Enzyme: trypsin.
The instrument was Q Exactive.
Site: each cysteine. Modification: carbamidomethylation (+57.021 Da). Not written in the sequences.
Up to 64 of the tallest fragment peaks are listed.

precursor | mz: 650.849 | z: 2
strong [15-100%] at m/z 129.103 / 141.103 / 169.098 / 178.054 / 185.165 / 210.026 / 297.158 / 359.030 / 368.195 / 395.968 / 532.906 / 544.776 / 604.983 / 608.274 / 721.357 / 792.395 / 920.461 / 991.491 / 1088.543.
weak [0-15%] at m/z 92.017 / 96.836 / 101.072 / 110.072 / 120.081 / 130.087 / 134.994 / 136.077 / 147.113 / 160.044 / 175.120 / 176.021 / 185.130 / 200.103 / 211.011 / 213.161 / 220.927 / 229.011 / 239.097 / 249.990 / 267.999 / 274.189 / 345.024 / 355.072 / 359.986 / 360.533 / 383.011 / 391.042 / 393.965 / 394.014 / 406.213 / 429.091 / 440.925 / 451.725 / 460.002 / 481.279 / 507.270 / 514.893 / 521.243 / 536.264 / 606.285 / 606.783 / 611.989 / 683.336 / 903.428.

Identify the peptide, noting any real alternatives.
{"LVPAQAISDMQK": "confident"}

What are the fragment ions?
imm Q = 101.072, y1-H2O+ = 129.103, y1-NH3+ = 130.087, y1+ = 147.113, a2+ = 185.165, b2+ = 213.161, internal PAQ = 297.158, internal PAQA = 368.195, y3+ = 406.213, y8-H2O++ = 451.725, internal PAQAI = 481.279, y4+ = 521.243, y10-NH3++ = 536.264, y10++ = 544.776, y5+ = 608.274, y6+ = 721.357, y7+ = 792.395, y8-NH3+ = 903.428, y8+ = 920.461, y9+ = 991.491, y10+ = 1088.543

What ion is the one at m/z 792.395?
The peak at m/z 792.395 comes from y7+, that is, the last 7 residues (AISDMQK), charge 1+.

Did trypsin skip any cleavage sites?
It has none.

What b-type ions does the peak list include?
b2.